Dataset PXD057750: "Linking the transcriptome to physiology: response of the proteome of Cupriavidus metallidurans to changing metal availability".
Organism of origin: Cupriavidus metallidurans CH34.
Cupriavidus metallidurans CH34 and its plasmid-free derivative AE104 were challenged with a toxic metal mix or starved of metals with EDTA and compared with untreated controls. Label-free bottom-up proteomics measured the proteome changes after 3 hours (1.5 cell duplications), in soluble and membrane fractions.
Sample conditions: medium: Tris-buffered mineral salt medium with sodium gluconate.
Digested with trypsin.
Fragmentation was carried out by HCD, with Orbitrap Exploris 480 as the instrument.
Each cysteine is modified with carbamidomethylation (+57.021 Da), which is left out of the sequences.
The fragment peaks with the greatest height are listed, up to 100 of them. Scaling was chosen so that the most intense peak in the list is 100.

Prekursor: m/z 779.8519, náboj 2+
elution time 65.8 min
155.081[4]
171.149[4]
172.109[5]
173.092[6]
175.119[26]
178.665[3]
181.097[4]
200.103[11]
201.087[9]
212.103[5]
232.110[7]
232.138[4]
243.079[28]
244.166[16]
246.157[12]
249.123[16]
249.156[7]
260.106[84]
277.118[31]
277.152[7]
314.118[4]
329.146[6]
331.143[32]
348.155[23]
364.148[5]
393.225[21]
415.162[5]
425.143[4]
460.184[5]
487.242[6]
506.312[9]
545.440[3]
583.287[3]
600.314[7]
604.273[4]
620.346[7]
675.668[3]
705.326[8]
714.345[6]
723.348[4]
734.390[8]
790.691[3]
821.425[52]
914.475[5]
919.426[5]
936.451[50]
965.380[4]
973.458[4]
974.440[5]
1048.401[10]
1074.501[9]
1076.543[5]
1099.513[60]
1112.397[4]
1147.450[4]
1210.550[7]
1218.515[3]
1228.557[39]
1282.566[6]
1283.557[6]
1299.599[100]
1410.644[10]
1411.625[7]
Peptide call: MQAEYDSNNIFAR
Confidence in the match: very high, 99%
Alternative assignments: none found
Calculated mass: 1557.6882 Da
Mass error: +0.7 ppm
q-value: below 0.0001
Taxon: Cupriavidus metallidurans
Measured neutral mass: 1557.689 Da
Order not shown by the fragments: M1-Q2
Matched peaks:
mz,ion
172.109,int(QA-CO)
173.092,int(AE-CO)
175.119,y1
200.103,int(QA)
201.087,int(AE)
232.110,a2
243.079,b2-NH3
246.157,y2
260.106,b2
314.118,b3-NH3
329.146,int(QAE)
331.143,b3
364.148,int(AEY)
393.225,y3
460.184,b4
506.312,y4
620.346,y5
705.326,y12-H2O(2+)
734.390,y6
821.425,y7
919.426,y8-NH3
936.451,y8
1099.513,y9
1210.550,y10-H2O
1228.557,y10
1282.566,y11-NH3
1299.599,y11
1410.644,y12-NH3